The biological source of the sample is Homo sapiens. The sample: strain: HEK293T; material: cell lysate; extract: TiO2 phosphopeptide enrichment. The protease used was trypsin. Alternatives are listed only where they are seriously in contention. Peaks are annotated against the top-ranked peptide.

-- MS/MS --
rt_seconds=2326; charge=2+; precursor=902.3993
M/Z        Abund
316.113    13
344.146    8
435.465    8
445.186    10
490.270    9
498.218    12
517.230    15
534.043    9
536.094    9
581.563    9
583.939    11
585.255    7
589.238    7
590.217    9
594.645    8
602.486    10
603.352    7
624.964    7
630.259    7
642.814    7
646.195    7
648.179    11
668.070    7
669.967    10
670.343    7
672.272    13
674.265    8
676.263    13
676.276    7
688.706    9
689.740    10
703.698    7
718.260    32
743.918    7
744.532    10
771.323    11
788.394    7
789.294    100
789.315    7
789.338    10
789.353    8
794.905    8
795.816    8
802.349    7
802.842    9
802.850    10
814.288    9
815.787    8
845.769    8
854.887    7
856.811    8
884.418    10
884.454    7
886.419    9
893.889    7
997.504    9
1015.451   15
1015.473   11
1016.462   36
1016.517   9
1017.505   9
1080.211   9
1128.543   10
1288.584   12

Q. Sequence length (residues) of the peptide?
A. Number of residues: 15.

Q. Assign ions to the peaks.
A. 718.26 is y5 | 789.29 is y6 +A | 1015.45 is y8 +LL | 1128.54 is y9 +L | 1288.58 is y10 +C(+57.02) | 802.35 is y13²⁺ +DEA | 445.19 is b4 | 676.26 is b6 +AC(+57.02) | 789.34 is b7 +L | 498.22 is b5-H2O | 771.32 is b7-H2O | 884.42 is b8-H2O | 997.50 is b9-H2O | 893.89 is p-NH3²⁺ | 316.11 is internal DEA | 344.15 is internal VDE | 802.85 is y13²⁺ iso1

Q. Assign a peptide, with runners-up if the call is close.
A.
1. TVDEAC(+57.02)LLLAEY(+79.97)NGR - very high, 99%